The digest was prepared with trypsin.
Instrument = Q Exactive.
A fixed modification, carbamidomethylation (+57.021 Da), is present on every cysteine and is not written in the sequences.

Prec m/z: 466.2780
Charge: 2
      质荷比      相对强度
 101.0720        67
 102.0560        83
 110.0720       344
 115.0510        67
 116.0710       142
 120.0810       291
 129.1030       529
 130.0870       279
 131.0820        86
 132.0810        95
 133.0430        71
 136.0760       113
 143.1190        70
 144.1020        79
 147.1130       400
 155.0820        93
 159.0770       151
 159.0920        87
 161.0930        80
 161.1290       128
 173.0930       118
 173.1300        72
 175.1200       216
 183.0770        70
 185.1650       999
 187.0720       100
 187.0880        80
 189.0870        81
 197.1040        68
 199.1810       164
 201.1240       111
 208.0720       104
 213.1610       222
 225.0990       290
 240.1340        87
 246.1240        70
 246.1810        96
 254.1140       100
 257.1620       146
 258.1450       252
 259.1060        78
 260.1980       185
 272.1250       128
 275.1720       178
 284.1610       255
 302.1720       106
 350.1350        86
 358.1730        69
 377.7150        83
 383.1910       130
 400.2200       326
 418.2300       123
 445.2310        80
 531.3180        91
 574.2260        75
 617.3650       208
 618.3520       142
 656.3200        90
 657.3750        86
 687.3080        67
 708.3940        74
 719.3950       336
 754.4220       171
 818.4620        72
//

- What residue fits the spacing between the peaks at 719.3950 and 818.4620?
  The two peaks differ by 99.0670; this matches valine (V), residue mass 99.0684.

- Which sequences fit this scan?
    IVTSIE[Methyl]QK | fairly high

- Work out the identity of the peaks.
  a2 185.1650, y1-H2O 129.1030, y1 147.1130, y6 719.3950, y3-H2O 400.2200, y1-NH3 130.0870, int(TSI-H2O) 284.1610, y2-NH3 258.1450, b2 213.1610, y2 275.1720, y2-H2O 257.1620, y5 618.3520, y3 418.2300, int(TSI) 302.1720, y4 531.3180, b6 657.3750, int(TSIE[Methyl]) 445.2310, y7 818.4620, immonium Q 101.0720

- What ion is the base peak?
  At m/z 185.1650 the ion is a2, which denotes the first 2 residues (IV), charge 1+, minus CO.

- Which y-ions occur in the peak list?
  y1, y2, y3, y4, y5, y6 and y7.

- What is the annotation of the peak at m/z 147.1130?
  At m/z 147.1130 the ion is y1, which denotes the last residue (K), charge 1+.

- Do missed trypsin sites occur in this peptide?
  No missed cleavages.